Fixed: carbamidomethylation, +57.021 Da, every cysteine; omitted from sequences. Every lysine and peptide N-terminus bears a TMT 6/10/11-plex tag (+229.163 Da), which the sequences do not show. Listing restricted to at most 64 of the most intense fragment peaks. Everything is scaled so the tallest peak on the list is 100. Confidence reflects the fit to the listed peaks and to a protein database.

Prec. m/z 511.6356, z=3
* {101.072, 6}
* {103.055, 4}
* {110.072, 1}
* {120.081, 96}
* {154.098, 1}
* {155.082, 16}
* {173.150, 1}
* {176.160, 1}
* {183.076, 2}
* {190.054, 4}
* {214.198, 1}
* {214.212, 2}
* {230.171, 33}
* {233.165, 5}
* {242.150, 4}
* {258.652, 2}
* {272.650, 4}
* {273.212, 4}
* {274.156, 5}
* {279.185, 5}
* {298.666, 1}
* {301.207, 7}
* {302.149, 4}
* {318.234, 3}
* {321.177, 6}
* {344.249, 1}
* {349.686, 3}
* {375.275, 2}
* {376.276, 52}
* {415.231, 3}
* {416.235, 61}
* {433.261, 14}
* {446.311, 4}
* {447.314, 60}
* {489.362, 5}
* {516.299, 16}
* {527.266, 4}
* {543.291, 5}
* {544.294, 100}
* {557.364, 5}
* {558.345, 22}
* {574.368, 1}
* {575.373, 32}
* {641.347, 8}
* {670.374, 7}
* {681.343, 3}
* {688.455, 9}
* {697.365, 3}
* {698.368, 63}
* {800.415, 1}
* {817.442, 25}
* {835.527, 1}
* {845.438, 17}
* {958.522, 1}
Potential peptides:
1) ADQPGFLQAK [very strong]
Mods: only the fixed ones
Molecular formula: C64[13C]8H115N15[15N]2O19
Calculated monoisotopic mass: 1531.8764 Da
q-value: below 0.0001
Source protein: Nebulin-related-anchoring protein (Nrap, Q80XB4)
Location: 1601-1610
Fragment annotation:
imm Q	101.07
imm F	120.08
internal-PG	155.08
whole tag	230.17
internal-LQ	242.15
a1	273.21
b1	301.21
internal-PGF	302.15
y1	376.28
b2	416.24
y2	447.31
a3	516.30
b3-17	527.27
internal-PGFLQ	543.29
b3	544.29
y3-18	557.36
y3-17	558.35
y3	575.37
b4	641.35
a5	670.37
b5-17	681.34
y4	688.46
b5	698.37
a6	817.44
y5	835.53
b6	845.44
b7	958.52

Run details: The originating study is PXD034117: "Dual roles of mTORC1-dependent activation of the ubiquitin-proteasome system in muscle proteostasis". The analysed material came from Mus musculus. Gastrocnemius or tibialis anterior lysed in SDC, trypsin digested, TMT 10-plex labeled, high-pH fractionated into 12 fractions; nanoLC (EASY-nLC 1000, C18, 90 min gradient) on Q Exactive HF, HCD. Sample details: material: skeletal muscle. The protease used was trypsin. The instrument in this experiment was Q Exactive HF.